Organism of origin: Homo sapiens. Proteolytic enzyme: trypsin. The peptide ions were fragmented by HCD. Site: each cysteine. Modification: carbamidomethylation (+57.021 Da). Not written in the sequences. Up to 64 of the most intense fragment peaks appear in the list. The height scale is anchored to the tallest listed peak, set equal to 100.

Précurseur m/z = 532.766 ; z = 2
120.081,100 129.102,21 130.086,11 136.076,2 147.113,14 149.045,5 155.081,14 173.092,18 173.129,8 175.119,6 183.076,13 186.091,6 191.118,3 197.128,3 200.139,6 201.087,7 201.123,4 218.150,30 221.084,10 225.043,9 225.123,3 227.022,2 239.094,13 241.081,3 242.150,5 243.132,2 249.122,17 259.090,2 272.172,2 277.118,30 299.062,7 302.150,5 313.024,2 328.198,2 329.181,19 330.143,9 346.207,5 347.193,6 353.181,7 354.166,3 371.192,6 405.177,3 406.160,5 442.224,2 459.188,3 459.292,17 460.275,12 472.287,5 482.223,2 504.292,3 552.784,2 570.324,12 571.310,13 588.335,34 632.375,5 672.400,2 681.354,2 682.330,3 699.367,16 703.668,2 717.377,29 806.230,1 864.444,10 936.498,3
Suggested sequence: EAFEQ(+0.98)LQAK
Estimated confidence: 65%
Alternatives: EAFEQLQ(+0.98)AK 35%
The peaks do not settle the modification site.
From protein: Outer kinetochore KNL1 complex subunit ZWINT (ZWINT, O95229); Protein's organism: Homo sapiens
Marked peaks under the best match: 147.113 = y(1); 218.150 = y(2); 346.207 = y(3); 459.292 = y(4); 588.335 = y(5); 717.377 = y(6); 864.444 = y(7); 201.087 = b(2); 129.102 = y(1)-H2O; 130.086 = y(1)-NH3; 200.139 = y(2)-H2O; 201.123 = y(2)-NH3; 328.198 = y(3)-H2O; 329.181 = y(3)-NH3; 571.310 = y(5)-NH3; 699.367 = y(6)-H2O; 183.076 = b(2)-H2O; 330.143 = b(3)-H2O; 459.188 = b(4)-H2O; 173.092 = a(2); 241.081 = int(EQ(+0.98)-H2O); 242.150 = int(LQ); 243.132 = int(Q(+0.98)L); 249.122 = int(FE-CO); 259.090 = int(EQ(+0.98)); 277.118 = int(FE); 371.192 = int(Q(+0.98)LQ); 406.160 = int(FEQ(+0.98)); 120.081 = imm. F